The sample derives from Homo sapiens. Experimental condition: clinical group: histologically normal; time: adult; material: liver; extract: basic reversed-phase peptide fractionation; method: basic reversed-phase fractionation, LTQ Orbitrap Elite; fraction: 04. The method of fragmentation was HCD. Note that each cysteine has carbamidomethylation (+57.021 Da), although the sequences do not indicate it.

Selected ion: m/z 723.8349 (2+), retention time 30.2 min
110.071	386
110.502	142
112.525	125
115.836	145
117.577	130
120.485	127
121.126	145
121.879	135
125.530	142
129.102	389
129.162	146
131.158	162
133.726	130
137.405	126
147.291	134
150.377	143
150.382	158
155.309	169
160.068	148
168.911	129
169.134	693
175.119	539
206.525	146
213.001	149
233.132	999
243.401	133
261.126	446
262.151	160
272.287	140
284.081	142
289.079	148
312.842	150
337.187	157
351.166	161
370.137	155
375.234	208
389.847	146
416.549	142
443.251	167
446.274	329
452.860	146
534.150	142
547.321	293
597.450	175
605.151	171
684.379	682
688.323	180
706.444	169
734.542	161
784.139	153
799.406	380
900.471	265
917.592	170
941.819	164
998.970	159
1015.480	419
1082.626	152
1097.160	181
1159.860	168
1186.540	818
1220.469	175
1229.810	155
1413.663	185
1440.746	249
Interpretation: M(+15.99)LGNSEDHTALSR
Probability correct: 0.99
Elemental formula: C57H95N19O23S
Calculated monoisotopic mass: 1445.6569 Da
Mass error: -1.1 ppm
Matched intensity: 39%
Taxon: Homo sapiens
Order taken from the database: M1-L2, G3-N4, S5-E6
Peaks accounted for: H immonium = 110.071; y1 = 175.119; a2 = 233.132; b2 = 261.126; y2 = 262.151; y3 = 375.234; y4 = 446.274; y5 = 547.321; y6 = 684.379; y7 = 799.406; y9 = 1015.480; y11 = 1186.540